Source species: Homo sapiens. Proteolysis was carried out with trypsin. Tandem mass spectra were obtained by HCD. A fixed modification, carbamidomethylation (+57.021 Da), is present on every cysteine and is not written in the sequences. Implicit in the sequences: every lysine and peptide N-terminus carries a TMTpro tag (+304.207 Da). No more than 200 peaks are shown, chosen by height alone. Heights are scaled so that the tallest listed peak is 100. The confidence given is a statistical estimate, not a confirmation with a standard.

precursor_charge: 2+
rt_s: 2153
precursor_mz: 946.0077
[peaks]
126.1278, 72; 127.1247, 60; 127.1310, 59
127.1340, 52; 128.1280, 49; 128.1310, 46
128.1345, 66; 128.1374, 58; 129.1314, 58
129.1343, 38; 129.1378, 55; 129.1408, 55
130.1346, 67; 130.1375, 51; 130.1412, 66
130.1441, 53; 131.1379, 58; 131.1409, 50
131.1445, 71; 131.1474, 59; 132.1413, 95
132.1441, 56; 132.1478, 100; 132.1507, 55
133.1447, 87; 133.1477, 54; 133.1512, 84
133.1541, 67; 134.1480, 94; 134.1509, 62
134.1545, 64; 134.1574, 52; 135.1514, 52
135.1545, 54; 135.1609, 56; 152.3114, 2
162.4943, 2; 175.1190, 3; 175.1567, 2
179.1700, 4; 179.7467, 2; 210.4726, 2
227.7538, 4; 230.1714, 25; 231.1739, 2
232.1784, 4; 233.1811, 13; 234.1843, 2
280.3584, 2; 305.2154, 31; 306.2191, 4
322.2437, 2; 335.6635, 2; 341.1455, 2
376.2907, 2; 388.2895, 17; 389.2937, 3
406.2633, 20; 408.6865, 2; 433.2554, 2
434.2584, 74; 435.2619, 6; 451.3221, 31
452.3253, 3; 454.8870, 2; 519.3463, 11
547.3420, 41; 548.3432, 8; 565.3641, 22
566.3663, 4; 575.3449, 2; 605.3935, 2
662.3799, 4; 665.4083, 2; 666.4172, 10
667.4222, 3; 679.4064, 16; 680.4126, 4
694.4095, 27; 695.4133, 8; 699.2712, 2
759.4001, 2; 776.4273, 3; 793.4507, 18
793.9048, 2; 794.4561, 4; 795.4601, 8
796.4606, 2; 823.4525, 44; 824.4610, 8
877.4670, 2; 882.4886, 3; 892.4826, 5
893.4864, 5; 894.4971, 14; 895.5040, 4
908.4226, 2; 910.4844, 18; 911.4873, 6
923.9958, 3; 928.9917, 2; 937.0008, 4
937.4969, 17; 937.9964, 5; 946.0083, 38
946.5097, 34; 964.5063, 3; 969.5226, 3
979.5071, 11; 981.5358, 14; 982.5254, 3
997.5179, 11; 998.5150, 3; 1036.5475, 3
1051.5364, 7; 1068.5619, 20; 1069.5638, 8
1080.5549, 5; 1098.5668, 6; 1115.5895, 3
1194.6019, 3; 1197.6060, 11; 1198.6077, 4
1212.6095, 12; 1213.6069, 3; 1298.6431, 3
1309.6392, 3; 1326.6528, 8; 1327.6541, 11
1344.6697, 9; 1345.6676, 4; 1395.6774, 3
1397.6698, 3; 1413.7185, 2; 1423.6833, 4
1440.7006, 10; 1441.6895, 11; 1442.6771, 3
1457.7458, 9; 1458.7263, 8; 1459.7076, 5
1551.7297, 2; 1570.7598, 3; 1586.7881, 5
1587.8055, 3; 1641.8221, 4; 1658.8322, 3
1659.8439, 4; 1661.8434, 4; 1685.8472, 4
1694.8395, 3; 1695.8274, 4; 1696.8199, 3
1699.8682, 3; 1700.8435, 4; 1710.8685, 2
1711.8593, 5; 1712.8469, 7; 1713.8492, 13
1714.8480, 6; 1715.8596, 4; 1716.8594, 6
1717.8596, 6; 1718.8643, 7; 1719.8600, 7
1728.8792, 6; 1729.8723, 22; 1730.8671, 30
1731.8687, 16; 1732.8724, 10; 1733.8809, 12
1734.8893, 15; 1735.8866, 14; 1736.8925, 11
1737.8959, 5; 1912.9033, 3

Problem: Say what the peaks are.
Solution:
- y1+ +K, 451.3221
- y2+ +N, 565.3641
- y3+ +N, 679.4064
- y4+ +N, 793.4507
- y5+ +T, 894.4971
- y6+ +S, 981.5358
- y7+ +S, 1068.5619
- y8+ +E, 1197.6060
- y9+ +F, 1344.6697
- y10+ +L, 1457.7458
- b1+ +E, 434.2584
- b2+ +L, 547.3420
- b3+ +F, 694.4095
- b4+ +E, 823.4525
- b5+ +S, 910.4844
- b6+ +S, 997.5179
- b7+ +T, 1098.5668
- b8+ +N, 1212.6095
- b9+ +N, 1326.6528
- b10+ +N, 1440.7006
- y3-NH3+, 662.3799
- y4-NH3+, 776.4273
- y5-NH3+, 877.4670
- y6-NH3+, 964.5063
- y7-NH3+, 1051.5364
- y9-NH3+, 1327.6541
- b5-H2O+, 892.4826
- b6-H2O+, 979.5071
- b7-H2O+, 1080.5549
- b8-H2O+, 1194.6019
- a1+, 406.2633
- a2+, 519.3463
- a3+, 666.4172
- a4+, 795.4601
- a5+, 882.4886
- a6+, 969.5226
- prec-H2O++, 937.0008
- prec-NH3++, 937.4969
- prec++, 946.0083
- cleaved tag, 305.2154
- reporter ion, 126.1278
- reporter ion, 127.1247
- reporter ion, 127.1310
- reporter ion, 127.1340
- reporter ion, 128.1280
- reporter ion, 128.1310
- reporter ion, 128.1345
- reporter ion, 128.1374
- reporter ion, 129.1314
- reporter ion, 129.1343
- reporter ion, 129.1378
- reporter ion, 129.1408
- reporter ion, 130.1346
- reporter ion, 130.1375
- reporter ion, 130.1412
- reporter ion, 130.1441
- reporter ion, 131.1379
- reporter ion, 131.1409
- reporter ion, 131.1445
- reporter ion, 131.1474
- reporter ion, 132.1413
- reporter ion, 132.1441
- reporter ion, 132.1478
- reporter ion, 132.1507
- reporter ion, 133.1447
- reporter ion, 133.1477
- reporter ion, 133.1512
- reporter ion, 133.1541
- reporter ion, 134.1480
- reporter ion, 134.1509
- reporter ion, 134.1545
- reporter ion, 134.1574
- reporter ion, 135.1514
- reporter ion, 135.1545
- reporter ion, 135.1609
- cleaved tag isotope, 306.2191
- b1+ isotope, 435.2619
- y1+ isotope, 452.3253
- b2+ isotope, 548.3432
- y2+ isotope, 566.3663
- a3+ isotope, 667.4222
- y3+ isotope, 680.4126
- b3+ isotope, 695.4133
- y4+ isotope, 794.4561
- a4+ isotope, 796.4606
- b4+ isotope, 824.4610
- b5-H2O+ isotope, 893.4864
- y5+ isotope, 895.5040
- b5+ isotope, 911.4873
- prec-NH3++ isotope, 937.9964
- prec++ isotope, 946.5097
- b6+ isotope, 998.5150
- y7+ isotope, 1069.5638
- y8+ isotope, 1198.6077
- b8+ isotope, 1213.6069
- y9+ isotope, 1345.6676

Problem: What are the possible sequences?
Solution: ELFESSTNNNK (confident, 99%)